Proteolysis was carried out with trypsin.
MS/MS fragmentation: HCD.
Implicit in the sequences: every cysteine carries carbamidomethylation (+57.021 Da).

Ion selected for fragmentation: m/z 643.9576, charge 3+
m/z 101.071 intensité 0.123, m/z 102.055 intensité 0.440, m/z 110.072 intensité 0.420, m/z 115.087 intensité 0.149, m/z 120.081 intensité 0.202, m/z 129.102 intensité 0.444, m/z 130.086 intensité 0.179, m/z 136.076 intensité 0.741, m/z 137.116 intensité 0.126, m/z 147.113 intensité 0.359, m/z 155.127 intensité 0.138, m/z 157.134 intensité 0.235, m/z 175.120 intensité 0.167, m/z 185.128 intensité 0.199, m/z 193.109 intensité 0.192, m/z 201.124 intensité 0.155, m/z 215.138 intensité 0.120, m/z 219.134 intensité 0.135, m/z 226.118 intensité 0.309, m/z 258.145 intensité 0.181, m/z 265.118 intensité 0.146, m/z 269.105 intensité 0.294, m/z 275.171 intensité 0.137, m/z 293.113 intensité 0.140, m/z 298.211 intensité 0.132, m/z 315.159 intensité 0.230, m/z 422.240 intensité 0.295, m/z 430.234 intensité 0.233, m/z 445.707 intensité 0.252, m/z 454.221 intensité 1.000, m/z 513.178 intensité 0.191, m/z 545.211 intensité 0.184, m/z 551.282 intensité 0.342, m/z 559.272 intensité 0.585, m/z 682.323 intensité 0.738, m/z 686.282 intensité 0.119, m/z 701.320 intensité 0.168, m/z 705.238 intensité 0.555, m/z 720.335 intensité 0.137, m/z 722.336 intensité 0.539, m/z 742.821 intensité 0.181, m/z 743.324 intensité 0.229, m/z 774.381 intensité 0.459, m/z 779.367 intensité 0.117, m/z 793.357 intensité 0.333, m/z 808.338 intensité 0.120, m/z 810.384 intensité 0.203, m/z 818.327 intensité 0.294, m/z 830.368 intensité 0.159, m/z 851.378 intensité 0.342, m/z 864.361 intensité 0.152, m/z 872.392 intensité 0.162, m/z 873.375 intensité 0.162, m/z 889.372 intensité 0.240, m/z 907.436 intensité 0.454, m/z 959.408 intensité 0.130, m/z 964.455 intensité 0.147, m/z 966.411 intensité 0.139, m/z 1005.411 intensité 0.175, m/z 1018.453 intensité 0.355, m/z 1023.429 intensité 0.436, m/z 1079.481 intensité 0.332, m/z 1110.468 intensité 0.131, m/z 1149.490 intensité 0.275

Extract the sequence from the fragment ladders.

The precursor ion (m/z 643.9576, charge 3+) has a neutral mass of 1928.851 Da.

The y series is read from the C-terminus and starts from water plus a proton (19.018):
y1 147.113: +128.095 = K
y2 275.171: +128.058 = Q
y3 422.240: +147.069 = F
y4 551.282: +129.042 = E
y5 682.323: +131.041 = M
y6 810.384: +128.061 = Q
y7 907.436: +97.052 = P
y8 964.455: +57.019 = G
y9 1079.481: +115.026 = a mass that would fit D
Final y -> MH+: 850.38 = a stretch of undetermined residues

The b series goes from the N-terminus, and its starting value is a proton (1.007):
b ion 430.234: +429.227 = a stretch of undetermined residues
b ion 559.272: +129.038 = E
b ion 722.336: +163.064 = Y
b ion 851.378: +129.042 = E
b ion 966.411: +115.033 = a mass that would fit D
b ion 1023.429: +57.018 = G

The steps fix [429.227]EYE[115.033]GPQMEFQK, where a mass stands for residues that they leave open.

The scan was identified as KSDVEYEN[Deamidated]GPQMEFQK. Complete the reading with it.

429.227 = KSDV (calculated 429.222)
115.033 = N[Deamidated] (calculated 115.027)
Peptide mass: 1928.846 Da (calculated).

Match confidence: 0.99
What each peak is: imm. Q 101.071; imm. E 102.055; imm. F 120.081; y1-H2O+ 129.102; y1-NH3+ 130.086; imm. Y 136.076; y1+ 147.113; internal PQ 226.118; y2-NH3+ 258.145; internal EY-CO 265.118; y2+ 275.171; internal EY 293.113; y3+ 422.240; b4+ 430.234; y7-NH3++ 445.707; y7++ 454.221; y4+ 551.282; b5+ 559.272; y5+ 682.323; b6+ 722.336; y6-NH3+ 793.357; y6+ 810.384; b7+ 851.378; y7+ 907.436; y8+ 964.455; b8+ 966.411; b9-H2O+ 1005.411; b9+ 1023.429; y9+ 1079.481